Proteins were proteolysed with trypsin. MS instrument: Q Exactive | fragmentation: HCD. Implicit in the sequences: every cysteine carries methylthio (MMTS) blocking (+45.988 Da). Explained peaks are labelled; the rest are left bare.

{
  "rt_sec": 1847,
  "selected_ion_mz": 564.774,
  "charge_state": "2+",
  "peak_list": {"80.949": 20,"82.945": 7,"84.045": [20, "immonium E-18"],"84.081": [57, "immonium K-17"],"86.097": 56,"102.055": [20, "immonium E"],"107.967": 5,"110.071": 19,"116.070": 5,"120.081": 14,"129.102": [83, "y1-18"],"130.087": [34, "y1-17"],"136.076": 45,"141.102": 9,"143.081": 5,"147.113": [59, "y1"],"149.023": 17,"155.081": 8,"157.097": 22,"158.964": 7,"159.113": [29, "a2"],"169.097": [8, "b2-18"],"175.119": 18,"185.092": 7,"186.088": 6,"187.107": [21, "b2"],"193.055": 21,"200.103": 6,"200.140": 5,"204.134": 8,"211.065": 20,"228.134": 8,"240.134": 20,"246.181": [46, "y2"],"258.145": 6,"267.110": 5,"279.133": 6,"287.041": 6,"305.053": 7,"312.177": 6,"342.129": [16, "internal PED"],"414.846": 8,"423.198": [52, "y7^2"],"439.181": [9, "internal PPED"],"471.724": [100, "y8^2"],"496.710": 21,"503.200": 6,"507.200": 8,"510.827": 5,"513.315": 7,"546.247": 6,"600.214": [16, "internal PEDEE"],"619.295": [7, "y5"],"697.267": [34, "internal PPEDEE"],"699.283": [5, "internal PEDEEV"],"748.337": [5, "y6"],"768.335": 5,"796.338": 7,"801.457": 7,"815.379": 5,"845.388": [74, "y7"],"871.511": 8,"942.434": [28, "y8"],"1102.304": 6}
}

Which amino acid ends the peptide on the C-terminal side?
That is lysine (K).

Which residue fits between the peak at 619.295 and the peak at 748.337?
Measured gap 129.042 versus residue mass 129.043: a match to glutamate (E).

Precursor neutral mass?
1127.533 Da = 2 × (m/z − 1.00728).

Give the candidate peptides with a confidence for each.
VSPPEDEEVK
Confidence: 0.99

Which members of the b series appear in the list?
b2.

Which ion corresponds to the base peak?
For m/z 471.724, the assignment is y8^2: the last 8 residues (PPEDEEVK), charge 2+.

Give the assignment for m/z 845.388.
What appears at m/z 845.388 is y7, namely the last 7 residues (PEDEEVK), charge 1+.

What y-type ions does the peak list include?
y1, y2, y5, y6, y7 and y8.